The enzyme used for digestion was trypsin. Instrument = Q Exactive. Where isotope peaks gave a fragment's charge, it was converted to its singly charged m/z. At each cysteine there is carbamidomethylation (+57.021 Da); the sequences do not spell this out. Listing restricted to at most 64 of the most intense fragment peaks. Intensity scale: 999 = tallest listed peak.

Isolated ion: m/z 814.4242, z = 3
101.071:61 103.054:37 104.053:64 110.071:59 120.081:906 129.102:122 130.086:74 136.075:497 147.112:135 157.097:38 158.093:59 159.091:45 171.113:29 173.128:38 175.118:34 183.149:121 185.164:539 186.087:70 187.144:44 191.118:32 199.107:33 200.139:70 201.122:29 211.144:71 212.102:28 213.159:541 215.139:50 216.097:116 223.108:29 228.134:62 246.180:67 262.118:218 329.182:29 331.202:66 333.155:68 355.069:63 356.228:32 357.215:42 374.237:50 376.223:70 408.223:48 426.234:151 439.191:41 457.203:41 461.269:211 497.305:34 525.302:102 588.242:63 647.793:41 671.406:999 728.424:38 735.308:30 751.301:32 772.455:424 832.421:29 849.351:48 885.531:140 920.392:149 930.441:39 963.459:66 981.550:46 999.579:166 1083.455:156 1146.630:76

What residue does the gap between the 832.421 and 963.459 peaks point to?
The distance between the peaks is 131.038, which fits the residue mass of methionine (M), 131.040.

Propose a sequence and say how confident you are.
{"VIYPSGSQMFNAFNLTPLSQVK": "near certain, 99%"}

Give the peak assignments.
y1	147.112
y2	246.180
y3	374.237
y4	461.269
y6	671.406
y7	772.455
y8	885.531
y9	999.579
b2	213.159
b3	376.223
b8	832.421
b9	963.459
y1-H2O	129.102
y1-NH3	130.086
y3-H2O	356.228
y3-NH3	357.215
a2	185.164
internal NA-CO	158.093
internal TP-CO	171.113
internal LS-CO	173.128
internal PL-CO	183.149
internal NA	186.087
internal LT-CO	187.144
internal TP	199.107
internal NL-CO	200.139
internal LS	201.122
internal PL	211.144
internal LT	215.139
internal SQ	216.097
internal NL	228.134
internal FN	262.118
internal NLT	329.182
internal FNA	333.155
internal NLTP	426.234
internal PSGSQ	457.203
internal PLSQV	525.302
internal PSGSQM	588.242
immonium Q	101.071
immonium M	104.053
immonium F	120.081
immonium Y	136.075

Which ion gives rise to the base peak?
The m/z 671.406 peak is y6, meaning the last 6 residues (PLSQVK), charge 1+.

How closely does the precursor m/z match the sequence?
The theoretical value, m/z 814.4226, yields a relative error of +1.9 ppm.